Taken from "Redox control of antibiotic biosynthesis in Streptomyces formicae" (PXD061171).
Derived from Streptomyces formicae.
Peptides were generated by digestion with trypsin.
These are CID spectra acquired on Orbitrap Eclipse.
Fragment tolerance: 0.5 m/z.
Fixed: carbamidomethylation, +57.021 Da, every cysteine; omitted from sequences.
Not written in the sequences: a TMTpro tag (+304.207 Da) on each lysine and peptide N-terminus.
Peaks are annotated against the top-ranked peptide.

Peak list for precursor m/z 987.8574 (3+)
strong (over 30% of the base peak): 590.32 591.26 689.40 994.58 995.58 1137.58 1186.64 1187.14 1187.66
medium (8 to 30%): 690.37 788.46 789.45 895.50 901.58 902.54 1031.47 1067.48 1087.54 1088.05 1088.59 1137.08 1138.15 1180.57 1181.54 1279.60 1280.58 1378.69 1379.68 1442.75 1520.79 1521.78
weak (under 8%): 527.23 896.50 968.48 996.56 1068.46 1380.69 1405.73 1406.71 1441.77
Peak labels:
590.32 → y6
689.40 → y7 +V
788.46 → y8 +V
901.58 → y9 +I
1186.64 → y12 +ADV
1441.77 → y15 +PSA
895.50 → b6
994.58 → b7 +V
1405.73 → b11
1520.79 → b12 +D
1031.47 → b18^2+
1088.05 → b19^2+ +I
1137.58 → b20^2+ +V
591.26 → y6 isotope
690.37 → y7 isotope
789.45 → y8 isotope
896.50 → b6 isotope
902.54 → y9 isotope
995.58 → b7 isotope
1406.71 → b11 isotope
1521.78 → b12 isotope
Best candidate: FGTDVAVPGAWDPSAADVIVVPGGGFR
ID confidence: probable
PTMs: only the fixed ones; Chemical formula: C130[13C]7H206N32[15N]2O39; Monoisotopic mass: 2960.5357 Da; Source protein: ThiJ/PfpI family protein (KY5_7926c, A0A291QN69); Species: Streptomyces formicae; Specificity: one end was not made by the enzyme; Order not shown by the fragments: F1-A6, P8-W11, P13-A15, A16-V18, P22-R27